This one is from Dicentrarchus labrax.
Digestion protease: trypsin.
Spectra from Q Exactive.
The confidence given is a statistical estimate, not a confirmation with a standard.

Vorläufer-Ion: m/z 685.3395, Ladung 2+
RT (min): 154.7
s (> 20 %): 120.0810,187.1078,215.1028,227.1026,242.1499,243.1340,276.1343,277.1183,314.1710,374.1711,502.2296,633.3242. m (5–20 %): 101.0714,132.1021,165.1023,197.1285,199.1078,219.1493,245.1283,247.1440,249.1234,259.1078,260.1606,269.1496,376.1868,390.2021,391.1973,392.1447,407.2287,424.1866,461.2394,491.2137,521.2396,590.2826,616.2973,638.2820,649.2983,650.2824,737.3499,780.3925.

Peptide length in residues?
11 residues in total.

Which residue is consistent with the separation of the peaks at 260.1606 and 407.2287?
Observed 147.0681, residue mass 147.0684, matched to phenylalanine (F).

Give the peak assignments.
132.1021 (y1 +L), 260.1606 (y2 +Q), 407.2287 (y3 +F), 633.3242 (y5 +PE), 780.3925 (y6 +F), 215.1028 (b2 +DV), 314.1710 (b3 +V), 461.2394 (b4 +F), 590.2826 (b5 +E), 737.3499 (b6 +F), 242.1499 (y2-H2O), 243.1340 (y2-NH3), 390.2021 (y3-NH3), 616.2973 (y5-NH3), 187.1078 (a2), 199.1078 (int PE-CO), 219.1493 (int VF-CO), 227.1026 (int PE), 245.1283 (int FP), 247.1440 (int VF), 249.1234 (int FE-CO), 259.1078 (int FE-H2O), 276.1343 (int FQ), 277.1183 (int FE), 374.1711 (int EFP), 376.1868 (int VFE), 424.1866 (int FEF), 502.2296 (int PEFQ), 521.2396 (int FEFP), 101.0714 (imm. Q), 120.0810 (imm. F)

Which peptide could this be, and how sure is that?
* DVVFEFPEFQL | firm, 99%

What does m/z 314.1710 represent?
That peak, m/z 314.1710, is b3: the first 3 residues (DVV), charge 1+.

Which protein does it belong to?
40S ribosomal protein S7 (rps7, A0A8P4GIZ6), residues 184 to 194.